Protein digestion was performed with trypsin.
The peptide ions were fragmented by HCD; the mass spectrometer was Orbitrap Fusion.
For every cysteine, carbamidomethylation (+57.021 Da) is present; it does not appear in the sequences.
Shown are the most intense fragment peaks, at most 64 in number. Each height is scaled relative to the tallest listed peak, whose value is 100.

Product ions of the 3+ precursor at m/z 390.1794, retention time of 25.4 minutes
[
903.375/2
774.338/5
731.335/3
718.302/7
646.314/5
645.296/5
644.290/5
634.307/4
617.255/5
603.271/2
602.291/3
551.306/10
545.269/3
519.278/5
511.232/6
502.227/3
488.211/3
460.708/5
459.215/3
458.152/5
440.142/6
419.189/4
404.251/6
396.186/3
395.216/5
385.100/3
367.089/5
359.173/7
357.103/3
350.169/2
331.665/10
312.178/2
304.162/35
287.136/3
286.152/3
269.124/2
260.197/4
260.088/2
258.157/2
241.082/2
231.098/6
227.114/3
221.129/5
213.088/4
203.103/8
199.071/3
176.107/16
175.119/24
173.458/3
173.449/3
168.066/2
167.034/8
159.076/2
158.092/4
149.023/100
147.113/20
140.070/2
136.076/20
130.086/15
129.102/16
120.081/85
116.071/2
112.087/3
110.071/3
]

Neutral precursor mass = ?
The expression (m/z − 1.00728) × 3 evaluates to 1167.516 Da.

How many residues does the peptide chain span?
A total of 9 residues.

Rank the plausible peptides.
1. FTEESRDER (confident)

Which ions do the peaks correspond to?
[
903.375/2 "y7-NH3"
774.338/5 "y6-NH3"
731.335/3 "n/a"
718.302/7 "n/a"
646.314/5 "n/a"
645.296/5 "y5-NH3"
644.290/5 "n/a"
634.307/4 "n/a"
617.255/5 "n/a"
603.271/2 "n/a"
602.291/3 "n/a"
551.306/10 "n/a"
545.269/3 "n/a"
519.278/5 "n/a"
511.232/6 "y8^2+"
502.227/3 "y8-H2O^2+"
488.211/3 "internal ESRD"
460.708/5 "y7^2+"
459.215/3 "n/a"
458.152/5 "n/a"
440.142/6 "n/a"
419.189/4 "y3"
404.251/6 "n/a"
396.186/3 "y6^2+"
395.216/5 "n/a"
385.100/3 "n/a"
367.089/5 "n/a"
359.173/7 "n/a"
357.103/3 "n/a"
350.169/2 "a3"
331.665/10 "y5^2+"
312.178/2 "n/a"
304.162/35 "y2"
287.136/3 "y2-NH3"
286.152/3 "y2-H2O"
269.124/2 "n/a"
260.197/4 "n/a"
260.088/2 "n/a"
258.157/2 "n/a"
241.082/2 "n/a"
231.098/6 "n/a"
227.114/3 "n/a"
221.129/5 "a2"
213.088/4 "n/a"
203.103/8 "n/a"
199.071/3 "n/a"
176.107/16 "n/a"
175.119/24 "y1"
173.458/3 "n/a"
173.449/3 "n/a"
168.066/2 "n/a"
167.034/8 "n/a"
159.076/2 "n/a"
158.092/4 "y1-NH3"
149.023/100 "n/a"
147.113/20 "n/a"
140.070/2 "n/a"
136.076/20 "n/a"
130.086/15 "n/a"
129.102/16 "n/a"
120.081/85 "immonium F"
116.071/2 "n/a"
112.087/3 "immonium R-NH3"
110.071/3 "n/a"
]

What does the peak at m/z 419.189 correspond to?
The annotation at m/z 419.189 is y3, which stands for the last 3 residues (DER), charge 1+.

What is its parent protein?
Penicillin-binding protein, transpeptidase domain protein (ftsI, D5RCE1), residues 240 to 248.